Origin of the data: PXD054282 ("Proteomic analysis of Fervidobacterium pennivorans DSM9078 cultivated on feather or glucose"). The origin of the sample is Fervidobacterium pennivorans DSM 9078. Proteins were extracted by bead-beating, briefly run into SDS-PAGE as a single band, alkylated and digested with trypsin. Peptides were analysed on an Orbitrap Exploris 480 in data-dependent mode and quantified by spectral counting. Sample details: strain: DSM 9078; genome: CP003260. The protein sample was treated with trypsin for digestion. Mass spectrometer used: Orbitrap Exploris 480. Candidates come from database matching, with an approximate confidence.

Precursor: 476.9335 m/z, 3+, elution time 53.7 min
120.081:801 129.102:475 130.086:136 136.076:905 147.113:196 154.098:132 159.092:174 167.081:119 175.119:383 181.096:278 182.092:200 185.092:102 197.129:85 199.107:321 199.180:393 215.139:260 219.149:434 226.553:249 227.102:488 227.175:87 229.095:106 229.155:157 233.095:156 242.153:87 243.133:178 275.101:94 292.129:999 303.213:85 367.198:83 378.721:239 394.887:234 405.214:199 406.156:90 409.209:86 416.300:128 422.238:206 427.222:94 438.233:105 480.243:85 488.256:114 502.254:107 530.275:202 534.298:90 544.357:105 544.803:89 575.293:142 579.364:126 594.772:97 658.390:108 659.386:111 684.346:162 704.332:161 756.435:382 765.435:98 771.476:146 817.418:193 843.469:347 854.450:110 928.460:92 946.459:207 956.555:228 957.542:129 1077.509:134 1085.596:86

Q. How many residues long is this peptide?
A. Peptide length = 12 residues.

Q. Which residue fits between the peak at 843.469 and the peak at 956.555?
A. The match is leucine or isoleucine (L/I): gap 113.086, residue mass 113.084.

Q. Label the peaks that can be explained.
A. Imm-F = 120.081, a2 = 219.149, y1 = 175.119, y6 = 756.435, y7 = 843.469, y6²⁺ = 378.721, y10³⁺ = 394.887, y8 = 956.555, y7²⁺ = 422.238, y3 = 416.300, y5 = 659.386, y4 = 544.357, int. PEIS = 427.222, y9-H2O²⁺ = 534.298, y9 = 1085.596, y2 = 303.213

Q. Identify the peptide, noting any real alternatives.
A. VFPEISPDQIKR
Estimated confidence: 99%